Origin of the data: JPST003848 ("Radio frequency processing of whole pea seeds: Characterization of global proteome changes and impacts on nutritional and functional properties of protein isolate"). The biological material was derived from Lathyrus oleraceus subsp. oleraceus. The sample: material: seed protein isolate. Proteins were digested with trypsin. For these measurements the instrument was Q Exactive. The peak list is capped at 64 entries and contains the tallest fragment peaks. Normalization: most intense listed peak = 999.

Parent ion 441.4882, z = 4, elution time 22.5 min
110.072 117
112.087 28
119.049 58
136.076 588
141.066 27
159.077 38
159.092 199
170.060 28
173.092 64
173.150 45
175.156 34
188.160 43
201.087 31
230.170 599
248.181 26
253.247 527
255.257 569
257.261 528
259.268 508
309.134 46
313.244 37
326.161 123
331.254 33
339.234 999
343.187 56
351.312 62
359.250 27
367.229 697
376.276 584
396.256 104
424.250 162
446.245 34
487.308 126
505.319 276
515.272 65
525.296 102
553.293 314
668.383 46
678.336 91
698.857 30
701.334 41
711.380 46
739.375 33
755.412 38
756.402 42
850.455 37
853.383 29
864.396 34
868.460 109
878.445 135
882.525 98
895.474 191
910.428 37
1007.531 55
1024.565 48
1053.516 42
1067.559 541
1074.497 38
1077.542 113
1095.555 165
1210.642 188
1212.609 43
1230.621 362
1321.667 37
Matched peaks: 110.07 = imm H; 112.09 = imm R-NH3; 136.08 = imm Y; 159.09 = imm W; 173.09 = internal P[Oxidation]S-CO; 201.09 = internal P[Oxidation]S; 230.17 = tag ion; 339.23 = a1; 343.19 = internal WR; 359.25 = y1-NH3; 367.23 = b1; 376.28 = y1; 396.26 = a2; 424.25 = b2; 487.31 = y2-H2O; 505.32 = y2; 525.30 = a3; 553.29 = b3; 668.38 = y3; 698.86 = y9++; 711.38 = a4; 739.38 = b4; 755.41 = y4; 850.46 = y5-H2O; 868.46 = y5; 878.45 = b5-NH3; 895.47 = b5; 1007.53 = y6-NH3; 1024.57 = y6; 1067.56 = a7; 1077.54 = b7-H2O; 1095.56 = b7; 1210.64 = y7; 1321.67 = y8-H2O
Sequences that fit:
1) [TMT6plex]-HGEWRP[Oxidation]SYEK[TMT6plex] | highly likely
Modifications: a TMT 6/10/11-plex tag on the N-terminus, oxidation on P6 and a TMT 6/10/11-plex tag on K10; Molecular formula: C74[13C]8H121N19[15N]2O22; Theoretical neutral mass: 1761.9204 Da; Matched intensity: 65%; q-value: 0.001; Neutral mass: 1761.924 Da